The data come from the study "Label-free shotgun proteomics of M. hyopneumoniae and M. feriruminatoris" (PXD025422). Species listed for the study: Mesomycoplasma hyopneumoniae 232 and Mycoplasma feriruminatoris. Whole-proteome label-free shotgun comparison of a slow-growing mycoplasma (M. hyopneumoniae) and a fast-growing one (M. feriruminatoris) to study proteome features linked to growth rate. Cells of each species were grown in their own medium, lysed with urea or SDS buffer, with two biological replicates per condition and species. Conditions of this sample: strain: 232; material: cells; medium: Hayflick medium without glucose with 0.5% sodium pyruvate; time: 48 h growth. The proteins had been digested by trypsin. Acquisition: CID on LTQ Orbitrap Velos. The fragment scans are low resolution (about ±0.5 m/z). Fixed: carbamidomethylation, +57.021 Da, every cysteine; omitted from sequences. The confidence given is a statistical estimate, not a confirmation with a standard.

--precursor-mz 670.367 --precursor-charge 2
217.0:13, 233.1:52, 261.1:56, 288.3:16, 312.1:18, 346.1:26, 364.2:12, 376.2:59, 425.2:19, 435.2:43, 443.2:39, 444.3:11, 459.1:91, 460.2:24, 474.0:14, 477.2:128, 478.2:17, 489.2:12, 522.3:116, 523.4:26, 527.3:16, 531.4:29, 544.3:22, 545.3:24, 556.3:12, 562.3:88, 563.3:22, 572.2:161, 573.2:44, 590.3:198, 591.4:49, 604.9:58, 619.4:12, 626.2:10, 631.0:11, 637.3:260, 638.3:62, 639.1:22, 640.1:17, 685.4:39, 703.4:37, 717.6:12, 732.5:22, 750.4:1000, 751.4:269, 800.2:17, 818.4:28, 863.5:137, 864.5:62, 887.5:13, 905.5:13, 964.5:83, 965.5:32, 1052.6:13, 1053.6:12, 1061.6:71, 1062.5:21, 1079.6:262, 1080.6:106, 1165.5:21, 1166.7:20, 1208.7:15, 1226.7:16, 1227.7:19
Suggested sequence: IFDTIIDSFIR (firm, 99%)
Modifications: none; Calculated monoisotopic mass: 1338.7184 Da; Intensity explained: 88%; Bonds covered: 8 of 10; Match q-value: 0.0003; Source protein: Surface lipoprotein (p65, Q5ZZN0); Residues: 488-498; Stretches of unproven order: I1-F2, F9-I10
Explained peaks: y(6) 750.4, y(6) isotope 751.4, y(9) 1079.6, y(5) 637.3, b(5) 590.3, b(5)-H2O 572.2, y(7) 863.5, b(4) 477.2, y(4) 522.3, y(9) isotope 1080.6, b(4)-H2O 459.1, a(5) 562.3, y(8) 964.5, y(9)-H2O 1061.6, y(7) isotope 864.5, y(5) isotope 638.3, b(3) 376.2, y(10)-H2O++ 604.9, b(2) 261.1, a(2) 233.1, b(5) isotope 591.4, b(5)-H2O isotope 573.2, y(3) 435.2, b(6)-H2O 685.4, b(6) 703.4, y(8) isotope 965.5, y(9)-H2O++ 531.4, b(7) 818.4, y(4) isotope 523.4, b(4)-H2O isotope 460.2, y(6)-H2O 732.5, b(10) 1165.5, b(4) isotope 478.2, b(8) 905.5